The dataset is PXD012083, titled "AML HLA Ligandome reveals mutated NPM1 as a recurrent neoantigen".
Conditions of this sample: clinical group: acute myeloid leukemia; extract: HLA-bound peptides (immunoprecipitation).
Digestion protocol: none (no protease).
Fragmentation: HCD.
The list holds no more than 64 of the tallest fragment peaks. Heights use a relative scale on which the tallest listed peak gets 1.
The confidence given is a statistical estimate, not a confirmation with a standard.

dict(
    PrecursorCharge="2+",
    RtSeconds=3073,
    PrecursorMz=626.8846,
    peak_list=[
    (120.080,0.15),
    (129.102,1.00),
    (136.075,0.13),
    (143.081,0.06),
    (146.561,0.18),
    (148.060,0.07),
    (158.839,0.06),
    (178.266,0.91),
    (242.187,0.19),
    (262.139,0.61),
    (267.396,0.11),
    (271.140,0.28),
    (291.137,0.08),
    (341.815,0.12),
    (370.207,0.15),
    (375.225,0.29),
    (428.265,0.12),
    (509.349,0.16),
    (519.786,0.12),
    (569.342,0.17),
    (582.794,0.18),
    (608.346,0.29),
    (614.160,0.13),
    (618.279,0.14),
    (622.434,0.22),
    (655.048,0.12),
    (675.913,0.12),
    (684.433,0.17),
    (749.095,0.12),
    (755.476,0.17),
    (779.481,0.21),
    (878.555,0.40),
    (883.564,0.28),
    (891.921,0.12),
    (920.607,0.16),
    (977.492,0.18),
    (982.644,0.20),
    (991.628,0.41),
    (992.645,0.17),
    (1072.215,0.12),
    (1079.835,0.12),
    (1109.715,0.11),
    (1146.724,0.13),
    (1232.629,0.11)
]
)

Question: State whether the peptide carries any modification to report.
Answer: No, none to report.

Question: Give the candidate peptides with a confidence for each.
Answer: AAQVKAPLVLKD (prob. 99%)

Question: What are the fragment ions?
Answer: 262.139 -> y2 +KD; 375.225 -> y3 +L; 684.433 -> y6 +PLV; 755.476 -> y7 +A; 883.564 -> y8 +K; 982.644 -> y9 +V; 143.081 -> b2 +AA; 271.140 -> b3 +Q; 370.207 -> b4 +V; 569.342 -> b6 +KA; 779.481 -> b8 +PL; 878.555 -> b9 +V; 991.628 -> b10 +L

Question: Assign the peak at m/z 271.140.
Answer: The peak at m/z 271.140 is b3: the first 3 residues (AAQ), charge 1+.

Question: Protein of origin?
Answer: Parkinson disease protein 7 (PARK7, Q99497), residues 178 to 189.

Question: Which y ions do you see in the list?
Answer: y2, y3, y6, y7, y8 and y9.

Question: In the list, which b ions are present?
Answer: b2, b3, b4, b6, b8, b9 and b10.